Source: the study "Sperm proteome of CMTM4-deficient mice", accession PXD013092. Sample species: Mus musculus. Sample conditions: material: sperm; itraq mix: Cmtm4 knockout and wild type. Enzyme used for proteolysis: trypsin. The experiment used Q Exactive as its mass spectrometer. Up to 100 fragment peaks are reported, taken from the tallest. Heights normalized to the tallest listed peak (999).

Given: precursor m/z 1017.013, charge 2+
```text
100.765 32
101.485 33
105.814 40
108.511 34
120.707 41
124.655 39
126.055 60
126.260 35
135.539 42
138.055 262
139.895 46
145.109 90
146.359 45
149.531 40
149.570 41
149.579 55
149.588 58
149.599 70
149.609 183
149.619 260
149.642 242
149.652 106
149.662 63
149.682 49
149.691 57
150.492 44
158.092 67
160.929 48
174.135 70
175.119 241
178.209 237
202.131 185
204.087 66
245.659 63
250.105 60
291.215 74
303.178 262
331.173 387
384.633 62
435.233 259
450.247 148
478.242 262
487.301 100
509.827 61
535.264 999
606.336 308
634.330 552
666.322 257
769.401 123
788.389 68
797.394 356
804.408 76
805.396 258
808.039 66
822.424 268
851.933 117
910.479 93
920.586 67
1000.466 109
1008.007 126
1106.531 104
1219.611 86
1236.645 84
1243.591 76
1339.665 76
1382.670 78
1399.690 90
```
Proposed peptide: [+144.1021]-GEFGVYLVSDGSSRPYR, very high, 99%
Modified residues: an iTRAQ 4-plex tag on the N-terminus
Monoisotopic mass: 2032.0136 Da
Bonds covered: 10 of 16
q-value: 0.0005
Protein: NADH dehydrogenase [ubiquinone] iron-sulfur protein 2, mitochondrial (Ndufs2, Q91WD5)
Location: 405-421
Protein's organism: Mus musculus
Measured neutral mass: 2032.011 Da
Residues whose order the peaks leave open: V8-D10, G11-R14, P15-Y16
Peak identities: 175.12 [y1 +R]; 435.23 [y3 +PY]; 822.42 [y7]; 1236.65 [y11]; 1399.69 [y12 +Y]; 851.93 [y15++ +FGV]; 202.13 [b1 +[+144.1021]-G]; 331.17 [b2 +E]; 478.24 [b3 +F]; 535.26 [b4 +G]; 634.33 [b5 +V]; 797.39 [b6 +Y]; 910.48 [b7 +L]; 158.09 [y1-NH3]; 804.41 [y7-H2O]; 805.40 [y7-NH3]; 1106.53 [y10-NH3]; 1219.61 [y11-NH3]; 1382.67 [y12-NH3]; 174.14 [a1]; 303.18 [a2]; 450.25 [a3]; 606.34 [a5]; 769.40 [a6]; 1008.01 [p-H2O++]; 145.11 [intact tag]